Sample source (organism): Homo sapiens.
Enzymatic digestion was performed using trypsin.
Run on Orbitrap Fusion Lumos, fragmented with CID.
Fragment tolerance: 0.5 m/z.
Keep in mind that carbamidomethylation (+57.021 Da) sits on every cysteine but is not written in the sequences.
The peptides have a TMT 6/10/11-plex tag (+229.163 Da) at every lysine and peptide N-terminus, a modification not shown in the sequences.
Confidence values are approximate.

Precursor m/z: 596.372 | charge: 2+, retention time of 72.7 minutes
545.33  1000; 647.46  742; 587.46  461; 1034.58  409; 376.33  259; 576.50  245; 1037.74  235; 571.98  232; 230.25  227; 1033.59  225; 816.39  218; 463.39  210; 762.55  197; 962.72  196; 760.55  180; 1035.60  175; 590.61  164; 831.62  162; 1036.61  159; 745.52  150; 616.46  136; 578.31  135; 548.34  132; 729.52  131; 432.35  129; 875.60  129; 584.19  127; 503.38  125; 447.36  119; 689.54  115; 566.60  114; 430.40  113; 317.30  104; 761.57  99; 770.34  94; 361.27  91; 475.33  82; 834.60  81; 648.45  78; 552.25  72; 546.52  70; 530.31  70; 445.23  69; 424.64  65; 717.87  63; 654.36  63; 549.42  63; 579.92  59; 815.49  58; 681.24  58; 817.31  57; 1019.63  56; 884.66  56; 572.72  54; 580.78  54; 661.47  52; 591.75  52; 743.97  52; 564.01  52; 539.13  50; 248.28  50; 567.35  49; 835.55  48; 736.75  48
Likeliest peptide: SDALLSK
Match probability: 98%
Modified residues: only the fixed ones
Cleavages seen: 6 of 6
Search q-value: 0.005
From protein: DmX-like protein 2 (DMXL2, Q8TDJ6)
Location: 1151-1157
Order not shown by the fragments: none
Marked peaks: 587.46 is p-H2O++ | 376.33 is y1 | 576.50 is y3 | 463.39 is y2 | 760.55 is y5 | 616.46 is b4 | 729.52 is b5 | 432.35 is b2 | 875.60 is y6 | 503.38 is b3 | 689.54 is y4 | 317.30 is b1 | 761.57 is y5 isotope | 475.33 is a3